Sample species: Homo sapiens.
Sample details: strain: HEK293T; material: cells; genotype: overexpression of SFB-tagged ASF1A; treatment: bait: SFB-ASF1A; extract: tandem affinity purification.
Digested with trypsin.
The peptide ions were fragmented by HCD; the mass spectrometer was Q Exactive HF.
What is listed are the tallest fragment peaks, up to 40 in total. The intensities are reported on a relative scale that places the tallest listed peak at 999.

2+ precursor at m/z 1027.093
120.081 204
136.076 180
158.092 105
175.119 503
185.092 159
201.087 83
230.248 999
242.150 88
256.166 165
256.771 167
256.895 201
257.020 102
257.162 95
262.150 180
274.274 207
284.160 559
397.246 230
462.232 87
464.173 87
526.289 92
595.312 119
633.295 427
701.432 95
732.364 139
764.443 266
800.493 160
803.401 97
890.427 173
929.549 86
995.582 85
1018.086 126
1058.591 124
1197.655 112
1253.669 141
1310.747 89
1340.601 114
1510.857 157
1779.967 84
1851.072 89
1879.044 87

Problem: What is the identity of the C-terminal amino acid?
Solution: R, that is, arginine.

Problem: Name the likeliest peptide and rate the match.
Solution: (ac)-AAVLESLLREEVSVAAVVR (confidence 99%)

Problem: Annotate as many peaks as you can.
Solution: 284.160 is b3; 175.119 is y1; 764.443 is y14^2; 397.246 is b4; 256.166 is a3; 800.493 is y8; 185.092 is b2; 1510.857 is y14-NH3; 1253.669 is b11; 1018.086 is parent-H2O^2; 1058.591 is y10; 595.312 is b6-H2O; 1197.655 is y11-NH3; 158.092 is y1-NH3; 257.162 is y2-NH3; 701.432 is y7; 526.289 is b5; 1310.747 is y12-NH3; 1851.072 is y17-H2O; 242.150 is internal VAA; 1879.044 is b18; 929.549 is y9; 995.582 is b9; 1779.967 is b17

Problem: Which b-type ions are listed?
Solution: b2, b3, b4, b5, b9, b11, b17 and b18.